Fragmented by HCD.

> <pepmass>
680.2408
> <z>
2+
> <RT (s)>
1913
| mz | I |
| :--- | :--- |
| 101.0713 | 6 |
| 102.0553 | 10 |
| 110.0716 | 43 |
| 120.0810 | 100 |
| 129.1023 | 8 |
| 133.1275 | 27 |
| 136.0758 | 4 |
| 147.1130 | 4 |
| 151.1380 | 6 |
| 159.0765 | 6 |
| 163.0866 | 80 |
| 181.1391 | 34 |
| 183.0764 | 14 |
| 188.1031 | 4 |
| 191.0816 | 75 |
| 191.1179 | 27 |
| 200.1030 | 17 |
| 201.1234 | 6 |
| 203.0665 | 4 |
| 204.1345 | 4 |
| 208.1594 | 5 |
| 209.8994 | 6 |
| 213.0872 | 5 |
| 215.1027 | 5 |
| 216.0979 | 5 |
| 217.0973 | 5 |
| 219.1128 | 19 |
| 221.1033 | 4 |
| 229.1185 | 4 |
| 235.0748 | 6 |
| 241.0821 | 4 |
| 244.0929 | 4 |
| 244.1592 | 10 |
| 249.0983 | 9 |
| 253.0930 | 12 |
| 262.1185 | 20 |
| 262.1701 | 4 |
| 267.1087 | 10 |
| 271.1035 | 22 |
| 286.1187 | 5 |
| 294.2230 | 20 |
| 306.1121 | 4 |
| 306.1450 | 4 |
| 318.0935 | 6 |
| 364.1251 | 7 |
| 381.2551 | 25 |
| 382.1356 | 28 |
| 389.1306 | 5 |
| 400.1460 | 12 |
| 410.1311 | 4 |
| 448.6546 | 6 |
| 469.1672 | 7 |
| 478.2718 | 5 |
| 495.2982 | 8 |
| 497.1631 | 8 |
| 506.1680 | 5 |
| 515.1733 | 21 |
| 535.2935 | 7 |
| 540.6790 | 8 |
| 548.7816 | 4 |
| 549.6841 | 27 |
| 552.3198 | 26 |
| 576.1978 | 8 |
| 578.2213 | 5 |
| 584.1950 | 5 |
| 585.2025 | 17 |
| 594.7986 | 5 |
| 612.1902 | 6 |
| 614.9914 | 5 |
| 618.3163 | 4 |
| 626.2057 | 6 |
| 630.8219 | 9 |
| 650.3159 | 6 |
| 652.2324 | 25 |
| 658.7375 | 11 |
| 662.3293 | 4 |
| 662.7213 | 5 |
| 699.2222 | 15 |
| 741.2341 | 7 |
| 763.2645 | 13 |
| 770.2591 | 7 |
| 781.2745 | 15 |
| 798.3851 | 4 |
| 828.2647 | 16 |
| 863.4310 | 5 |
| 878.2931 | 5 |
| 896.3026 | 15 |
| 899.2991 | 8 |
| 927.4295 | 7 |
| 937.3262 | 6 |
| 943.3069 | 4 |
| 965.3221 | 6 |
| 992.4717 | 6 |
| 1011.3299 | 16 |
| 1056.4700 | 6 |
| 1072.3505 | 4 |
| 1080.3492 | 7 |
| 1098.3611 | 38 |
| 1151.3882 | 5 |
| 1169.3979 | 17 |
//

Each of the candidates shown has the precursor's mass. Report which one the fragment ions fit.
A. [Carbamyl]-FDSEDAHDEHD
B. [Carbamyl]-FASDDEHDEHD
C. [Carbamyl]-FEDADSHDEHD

Candidate B.

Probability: 99%
Fragment ions: 102.06: E immonium | 110.07: H immonium | 120.08: F immonium | 159.08: int(AS) | 163.09: a1 | 191.08: b1 | 203.07: int(SD) | 249.10: int(EH-H2O) | 253.09: y2-H2O | 262.12: b2 | 267.11: int(EH) | 271.10: y2 | 318.09: int(SDD) | 382.14: y3-H2O | 389.13: int(ASDD) | 400.15: y3 | 448.65: y7^2 | 497.16: y4-H2O | 506.17: y8^2 | 515.17: y4 | 540.68: y9-H2O^2 | 549.68: y9^2 | 576.20: y10-H2O^2 | 585.20: y10^2 | 652.23: y5 | 763.26: y6-H2O | 781.27: y6 | 878.29: y7-H2O | 896.30: y7 | 1011.33: y8 | 1080.35: y9-H2O | 1098.36: y9 | 1151.39: y10-H2O | 1169.40: y10